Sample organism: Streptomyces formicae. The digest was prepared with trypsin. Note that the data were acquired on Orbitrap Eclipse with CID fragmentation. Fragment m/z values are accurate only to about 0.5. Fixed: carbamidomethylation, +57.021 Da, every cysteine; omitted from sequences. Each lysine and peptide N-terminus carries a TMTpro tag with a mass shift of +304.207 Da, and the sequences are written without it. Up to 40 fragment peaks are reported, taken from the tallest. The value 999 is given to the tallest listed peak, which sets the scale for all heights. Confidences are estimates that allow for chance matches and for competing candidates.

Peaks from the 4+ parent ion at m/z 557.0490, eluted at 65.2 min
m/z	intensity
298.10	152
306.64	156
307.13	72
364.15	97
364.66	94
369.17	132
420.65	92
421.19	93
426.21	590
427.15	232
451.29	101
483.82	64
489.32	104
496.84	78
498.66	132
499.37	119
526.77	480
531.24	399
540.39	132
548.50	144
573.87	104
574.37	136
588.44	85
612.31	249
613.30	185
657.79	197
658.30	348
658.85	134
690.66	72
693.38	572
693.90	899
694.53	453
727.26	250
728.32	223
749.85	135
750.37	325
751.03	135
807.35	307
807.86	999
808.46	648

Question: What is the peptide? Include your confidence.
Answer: IAVSAERDPAALDWGGHR
P(correct): 99%

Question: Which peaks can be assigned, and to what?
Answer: [(306.64, "y_5²⁺"), (364.15, "y_6²⁺"), (369.17, "y_3"), (420.65, "y_7²⁺"), (426.21, "y_4"), (427.15, "y_4 13C"), (489.32, "b_2"), (540.39, "y_10²⁺"), (573.87, "b_8²⁺ or y_16-H2O³⁺"), (588.44, "b_3"), (612.31, "y_5"), (658.30, "b_10²⁺"), (693.38, "b_11²⁺"), (727.26, "y_6"), (750.37, "b_12²⁺"), (807.86, "b_13²⁺")]

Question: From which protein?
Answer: NAD-dependent glyceraldehyde-3-phosphate dehydrogenase (KY5_7208, A0A291QL37), residues 75 to 92.

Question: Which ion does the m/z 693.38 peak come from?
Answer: The signal at m/z 693.38 corresponds to b_11²⁺, namely the first 11 residues (IAVSAERDPAA), charge 2+.

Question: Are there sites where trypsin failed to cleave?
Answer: Uncut after R7; total 1.

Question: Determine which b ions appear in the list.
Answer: b2, b3, b10, b11, b12 and b13.